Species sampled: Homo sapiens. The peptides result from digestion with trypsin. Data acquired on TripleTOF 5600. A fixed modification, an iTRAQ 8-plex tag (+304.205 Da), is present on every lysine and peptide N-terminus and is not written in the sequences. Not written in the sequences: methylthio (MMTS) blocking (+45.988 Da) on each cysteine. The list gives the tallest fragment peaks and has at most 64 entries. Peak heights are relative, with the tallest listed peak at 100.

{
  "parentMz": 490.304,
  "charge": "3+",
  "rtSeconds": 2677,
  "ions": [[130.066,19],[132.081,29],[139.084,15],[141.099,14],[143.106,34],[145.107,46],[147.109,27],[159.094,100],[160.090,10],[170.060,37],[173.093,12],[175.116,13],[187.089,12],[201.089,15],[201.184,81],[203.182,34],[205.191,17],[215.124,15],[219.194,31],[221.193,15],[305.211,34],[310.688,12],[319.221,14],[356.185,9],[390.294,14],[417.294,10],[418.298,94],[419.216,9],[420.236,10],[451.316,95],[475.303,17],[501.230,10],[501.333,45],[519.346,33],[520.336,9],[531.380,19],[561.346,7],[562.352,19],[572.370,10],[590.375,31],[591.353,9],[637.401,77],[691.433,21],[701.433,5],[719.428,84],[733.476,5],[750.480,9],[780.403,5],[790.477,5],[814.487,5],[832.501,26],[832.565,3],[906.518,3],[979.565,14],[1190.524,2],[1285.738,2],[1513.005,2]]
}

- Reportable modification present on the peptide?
  No modification to report.

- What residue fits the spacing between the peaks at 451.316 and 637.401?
  Here the gap is 186.085, a match for tryptophan (W) with its residue mass of 186.079.

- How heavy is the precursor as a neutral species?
  The expression (m/z − 1.00728) × 3 evaluates to 1467.890 Da.

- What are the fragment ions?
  {"159.094": "immonium W", "173.093": "internal-TA", "201.089": "internal-AE", "305.211": "tag ion", "310.688": "y2-NH3^2+", "390.294": "a1", "418.298": "b1", "451.316": "y1", "501.333": "b2-H2O", "519.346": "b2", "572.370": "b3-H2O", "590.375": "b3", "637.401": "y2", "691.433": "a4", "719.428": "b4", "750.480": "y3", "814.487": "b5-H2O", "832.501": "b5"}

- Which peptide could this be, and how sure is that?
  LTAEIWK
How sure: firm